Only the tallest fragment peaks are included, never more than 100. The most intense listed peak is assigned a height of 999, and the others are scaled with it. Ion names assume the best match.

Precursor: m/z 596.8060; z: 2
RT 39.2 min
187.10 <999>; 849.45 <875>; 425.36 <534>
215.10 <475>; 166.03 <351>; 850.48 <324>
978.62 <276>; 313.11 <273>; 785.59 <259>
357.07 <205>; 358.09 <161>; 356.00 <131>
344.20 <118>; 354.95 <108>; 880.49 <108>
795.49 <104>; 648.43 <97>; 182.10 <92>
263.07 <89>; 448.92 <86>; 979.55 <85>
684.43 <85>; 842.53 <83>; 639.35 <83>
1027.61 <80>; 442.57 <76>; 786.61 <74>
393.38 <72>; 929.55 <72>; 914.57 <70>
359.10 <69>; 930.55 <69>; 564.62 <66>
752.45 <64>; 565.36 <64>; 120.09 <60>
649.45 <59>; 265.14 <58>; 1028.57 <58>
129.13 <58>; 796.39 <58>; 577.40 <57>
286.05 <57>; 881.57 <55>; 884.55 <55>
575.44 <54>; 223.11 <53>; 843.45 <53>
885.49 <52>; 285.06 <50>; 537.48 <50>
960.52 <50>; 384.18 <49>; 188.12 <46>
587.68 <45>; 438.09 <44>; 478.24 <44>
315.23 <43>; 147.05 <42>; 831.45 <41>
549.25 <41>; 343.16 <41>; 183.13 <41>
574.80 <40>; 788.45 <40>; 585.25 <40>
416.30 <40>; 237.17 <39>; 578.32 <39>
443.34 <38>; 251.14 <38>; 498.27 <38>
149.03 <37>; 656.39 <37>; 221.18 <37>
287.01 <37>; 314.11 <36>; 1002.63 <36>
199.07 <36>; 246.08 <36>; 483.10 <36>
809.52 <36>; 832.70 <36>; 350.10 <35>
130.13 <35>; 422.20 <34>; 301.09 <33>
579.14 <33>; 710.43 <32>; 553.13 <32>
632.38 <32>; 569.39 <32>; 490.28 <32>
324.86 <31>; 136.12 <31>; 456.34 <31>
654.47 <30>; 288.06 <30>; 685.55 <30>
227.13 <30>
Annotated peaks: 166.03 is y1, 313.11 is y2, 384.18 is y3, 639.35 is y5, 752.45 is y6, 849.45 is y7, 425.36 is y7^2+, 978.62 is y8, 215.10 is b2, 344.20 is b3, 710.43 is b6, 809.52 is b7, 880.49 is b8, 1027.61 is b9, 960.52 is y8-H2O, 187.10 is a2, 120.09 is imm F, 850.48 is y7 13C, 881.57 is b8 13C, 979.55 is y8 13C, 1028.57 is b9 13C
Sequences that fit:
1) DVEPIRVAFM(+15.99)	secure
Elemental formula: C53H85N13O16S; Calculated mass: 1191.5958 Da; Mass error: +1.4 ppm; Bond coverage: 8 of 9; Protein: Transcription activator effector binding (Ccel_3263, B8I0Z6); Organism: Ruminiclostridium cellulolyticum; Precursor neutral mass: 1191.597 Da; Termini: one end was not made by the enzyme

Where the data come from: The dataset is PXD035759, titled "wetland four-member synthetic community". Enzyme used for proteolysis: trypsin. Instrument and fragmentation method: LTQ Orbitrap Elite, HCD. The fragment scans are low resolution (about ±0.5 m/z).